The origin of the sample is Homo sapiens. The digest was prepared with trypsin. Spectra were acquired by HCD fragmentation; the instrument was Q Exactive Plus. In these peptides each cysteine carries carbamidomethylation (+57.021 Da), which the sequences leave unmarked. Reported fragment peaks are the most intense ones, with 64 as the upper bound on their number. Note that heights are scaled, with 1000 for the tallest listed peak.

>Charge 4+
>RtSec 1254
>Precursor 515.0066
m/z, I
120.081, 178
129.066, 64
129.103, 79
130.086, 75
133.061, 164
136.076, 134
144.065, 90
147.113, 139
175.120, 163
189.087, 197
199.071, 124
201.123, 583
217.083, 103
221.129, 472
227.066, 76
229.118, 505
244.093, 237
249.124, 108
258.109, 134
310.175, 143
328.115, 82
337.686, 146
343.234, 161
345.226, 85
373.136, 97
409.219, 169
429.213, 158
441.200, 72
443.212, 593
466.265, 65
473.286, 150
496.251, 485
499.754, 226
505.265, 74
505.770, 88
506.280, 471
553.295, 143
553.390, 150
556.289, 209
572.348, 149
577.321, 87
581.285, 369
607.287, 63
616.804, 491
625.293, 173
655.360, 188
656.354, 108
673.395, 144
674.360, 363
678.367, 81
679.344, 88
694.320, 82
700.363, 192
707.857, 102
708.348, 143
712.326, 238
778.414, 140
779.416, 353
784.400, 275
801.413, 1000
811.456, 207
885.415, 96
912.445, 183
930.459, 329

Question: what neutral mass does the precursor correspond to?
2055.997 Da = 4 × (m/z − 1.00728).

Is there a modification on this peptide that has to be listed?
No reportable modification.

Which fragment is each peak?
  175.12 y1 +R
  409.22 y3 +AY
  496.25 y4 +S
  625.29 y5 +E
  712.33 y6 +S
  885.42 b7
  443.21 b7++
  499.75 b8++ +I
  581.29 b9++ +Y
  616.80 b10++ +A
  607.29 y5-H2O
  694.32 y6-H2O
  707.86 b12-H2O++
  708.35 b12-NH3++
  136.08 Y immonium

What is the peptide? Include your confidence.
- RHEMPPHIYAISESAYR (99%)

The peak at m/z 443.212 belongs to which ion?
The peak at m/z 443.212 is b7++: the first 7 residues (RHEMPPH), charge 2+.

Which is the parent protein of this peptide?
Myosin-10 (MYH10, P35580), residues 147 to 163.

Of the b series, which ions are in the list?
b7, b8, b9 and b10.

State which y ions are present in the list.
y1, y3, y4, y5 and y6.